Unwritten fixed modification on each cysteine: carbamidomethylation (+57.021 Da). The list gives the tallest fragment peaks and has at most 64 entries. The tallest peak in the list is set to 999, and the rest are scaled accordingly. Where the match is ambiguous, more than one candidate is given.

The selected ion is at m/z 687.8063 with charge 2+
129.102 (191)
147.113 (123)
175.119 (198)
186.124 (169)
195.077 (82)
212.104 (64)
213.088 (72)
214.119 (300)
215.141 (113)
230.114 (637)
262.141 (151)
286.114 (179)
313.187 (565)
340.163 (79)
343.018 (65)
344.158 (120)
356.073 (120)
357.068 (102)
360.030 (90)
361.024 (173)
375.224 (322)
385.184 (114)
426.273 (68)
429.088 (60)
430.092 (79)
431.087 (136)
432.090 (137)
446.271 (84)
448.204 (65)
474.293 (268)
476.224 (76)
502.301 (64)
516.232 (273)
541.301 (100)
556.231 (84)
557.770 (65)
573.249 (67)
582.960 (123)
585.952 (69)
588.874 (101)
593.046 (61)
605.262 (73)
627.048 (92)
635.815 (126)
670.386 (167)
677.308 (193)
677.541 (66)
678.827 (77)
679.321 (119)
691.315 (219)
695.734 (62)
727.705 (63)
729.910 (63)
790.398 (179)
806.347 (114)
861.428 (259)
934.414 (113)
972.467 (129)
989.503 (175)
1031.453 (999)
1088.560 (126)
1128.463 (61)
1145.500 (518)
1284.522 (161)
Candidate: TQNPQDSQWDR
Match confidence: firm
Elemental formula: C56H83N19O22
Calculated monoisotopic mass: 1373.5960 Da
Mass error: +1.5 ppm
Matched intensity: 36%
Bonds covered: 7 of 10
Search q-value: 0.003
From protein: Cyclic GMP-AMP synthase (CGAS, Q8N884)
Taxon: Homo sapiens
Precursor neutral mass: 1373.598 Da
Specificity: one end was not made by the enzyme
What each peak is:
- 175.119: y1+
- 476.224: y3+
- 691.315: y5+
- 806.347: y6+
- 934.414: y7+
- 1031.453: y8+
- 516.232: y8++
- 1145.500: y9+
- 573.249: y9++
- 230.114: b2+
- 344.158: b3+
- 1128.463: y9-NH3+
- 212.104: b2-H2O+
- 213.088: b2-NH3+
- 340.163: internal QNP

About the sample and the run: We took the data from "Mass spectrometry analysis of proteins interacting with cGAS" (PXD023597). This sample is of Homo sapiens origin. The peptides come from proteins digested with trypsin. Acquired on LTQ Orbitrap Elite with HCD.